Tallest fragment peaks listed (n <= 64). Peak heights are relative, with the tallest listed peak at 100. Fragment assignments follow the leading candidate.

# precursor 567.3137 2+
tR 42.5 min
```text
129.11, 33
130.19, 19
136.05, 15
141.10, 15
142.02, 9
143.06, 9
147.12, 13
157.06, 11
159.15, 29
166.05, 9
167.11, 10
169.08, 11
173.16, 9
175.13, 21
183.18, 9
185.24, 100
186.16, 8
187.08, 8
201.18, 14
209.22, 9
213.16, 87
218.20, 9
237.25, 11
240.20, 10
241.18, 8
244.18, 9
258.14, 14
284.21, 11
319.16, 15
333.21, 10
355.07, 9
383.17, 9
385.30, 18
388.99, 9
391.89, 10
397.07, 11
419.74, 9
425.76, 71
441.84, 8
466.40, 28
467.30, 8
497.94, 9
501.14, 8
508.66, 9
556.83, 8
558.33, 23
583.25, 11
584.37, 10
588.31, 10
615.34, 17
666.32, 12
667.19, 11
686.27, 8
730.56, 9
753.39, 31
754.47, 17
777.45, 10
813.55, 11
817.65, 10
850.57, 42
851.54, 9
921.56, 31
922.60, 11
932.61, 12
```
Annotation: a2 (185.24), b2 (213.16), y8 2+ (425.76), y8 (850.57), y1-H2O (129.11), y9 (921.56), y7 (753.39), y4 (466.40), precursor-H2O 2+ (558.33), y7 13C (754.47), y3 (319.16), y2-NH3 (201.18), y1 (147.12), y6 (666.32), y9 13C (922.60), b3 (284.21), y8 13C (851.54), y2 (218.20), y4 13C (467.30)
Peptide call: LVAPSAEFTAK
Match confidence: very strong
Mods: none; Precursor error: +0.0 ppm; Explained intensity: 53%; Bonds covered: 8 of 10; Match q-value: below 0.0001; Protein: Zinc-ribbon domain-containing protein (MSMEI_2944, I7FL11); Protein positions: 196-206; Taxon: Mycolicibacterium smegmatis; Precursor neutral mass: 1132.613 Da

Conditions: Sample from Mycolicibacterium smegmatis. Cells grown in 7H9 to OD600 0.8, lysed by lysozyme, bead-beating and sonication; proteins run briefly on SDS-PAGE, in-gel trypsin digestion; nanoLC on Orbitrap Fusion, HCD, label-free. Recorded for this sample: material: whole cells; medium: Middlebrook 7H9; time: mid-exponential phase (OD600 0.8); genotype: wild type. Digestion was done with trypsin. The data come from Orbitrap Fusion. Fragment masses are of low resolution, good to about 0.5 m/z.